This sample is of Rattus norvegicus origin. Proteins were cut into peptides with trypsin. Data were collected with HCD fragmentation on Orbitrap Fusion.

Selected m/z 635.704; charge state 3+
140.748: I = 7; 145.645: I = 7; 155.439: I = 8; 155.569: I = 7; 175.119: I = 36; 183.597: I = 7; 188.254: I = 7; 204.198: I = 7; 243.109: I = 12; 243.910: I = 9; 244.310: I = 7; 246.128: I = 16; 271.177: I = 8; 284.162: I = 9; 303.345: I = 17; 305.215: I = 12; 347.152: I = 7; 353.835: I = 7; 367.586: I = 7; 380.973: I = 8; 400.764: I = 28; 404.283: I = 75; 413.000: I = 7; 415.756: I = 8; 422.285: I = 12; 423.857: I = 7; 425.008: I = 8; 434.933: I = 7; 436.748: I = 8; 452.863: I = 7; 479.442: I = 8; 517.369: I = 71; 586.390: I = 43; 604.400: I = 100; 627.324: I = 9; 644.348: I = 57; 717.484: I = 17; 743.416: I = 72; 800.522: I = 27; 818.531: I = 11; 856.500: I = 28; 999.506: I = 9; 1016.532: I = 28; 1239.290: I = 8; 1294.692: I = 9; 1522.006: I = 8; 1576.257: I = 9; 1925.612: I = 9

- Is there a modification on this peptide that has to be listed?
  Yes. What should be reported: a TMTpro tag on the N-terminus and carbamidomethylation on C7.

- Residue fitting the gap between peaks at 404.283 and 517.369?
  Peak-to-peak difference 113.086; matches leucine or isoleucine (L/I), residue mass 113.084.

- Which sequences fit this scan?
  [TMTpro]-VISLTAC[Carbamidomethyl]LVNQNLR 99%

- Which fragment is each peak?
  m/z 175.119: y1
m/z 644.348: y5
m/z 743.416: y6
m/z 856.500: y7
m/z 1016.532: y8
m/z 404.283: b1
m/z 517.369: b2
m/z 604.400: b3
m/z 717.484: b4
m/z 818.531: b5
m/z 271.177: y2-NH3
m/z 627.324: y5-NH3
m/z 999.506: y8-NH3
m/z 586.390: b3-H2O
m/z 800.522: b5-H2O
m/z 243.109: int(NQ)
m/z 305.215: intact tag

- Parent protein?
  Thy-1 membrane glycoprotein (Thy1, P01830), residues 22 to 35.

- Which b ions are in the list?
  b1, b2, b3, b4 and b5.

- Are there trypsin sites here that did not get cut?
  No site was missed.